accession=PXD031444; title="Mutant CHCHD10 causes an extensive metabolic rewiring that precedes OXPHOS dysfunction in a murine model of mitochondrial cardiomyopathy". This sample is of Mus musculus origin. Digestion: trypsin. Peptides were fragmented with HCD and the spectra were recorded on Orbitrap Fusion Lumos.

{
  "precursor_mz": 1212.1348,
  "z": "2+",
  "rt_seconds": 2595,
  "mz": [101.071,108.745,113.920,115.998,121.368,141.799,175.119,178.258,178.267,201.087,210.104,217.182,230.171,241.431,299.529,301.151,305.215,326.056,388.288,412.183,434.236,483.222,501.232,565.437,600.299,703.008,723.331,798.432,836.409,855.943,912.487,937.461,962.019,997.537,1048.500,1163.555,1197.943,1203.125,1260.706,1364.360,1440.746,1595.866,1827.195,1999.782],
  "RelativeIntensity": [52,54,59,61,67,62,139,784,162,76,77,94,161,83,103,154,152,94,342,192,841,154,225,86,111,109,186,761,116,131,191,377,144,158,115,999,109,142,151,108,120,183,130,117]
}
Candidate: EATQAVLDK[TMTpro]PETLSSDASTR
Posterior probability: 0.99
Modified residues: a TMTpro tag on K9 | Backbone bonds with an ion: 12 of 19 | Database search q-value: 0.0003 | Neutral mass: 2422.255 Da | Residues whose order the peaks leave open: E1-A2, T3-Q4, P10-E11, S14-D16, A17-T19
Fragment ions: imm Q (101.071); y1 (175.119); b2 (201.087); int(ATQ) (301.151); intact tag (305.215); b4-H2O (412.183); y4 (434.236); b5-H2O (483.222); b5 (501.232); b6 (600.299); y7 (723.331); y12++ (798.432); y8 (836.409); y13++ (855.943); y14++ (912.487); y9 (937.461); y15++ (962.019); y16++ (997.537); y10-H2O (1048.500); y11 (1163.555); precursor-H2O++ (1203.125); b9 (1260.706); y12 (1595.866)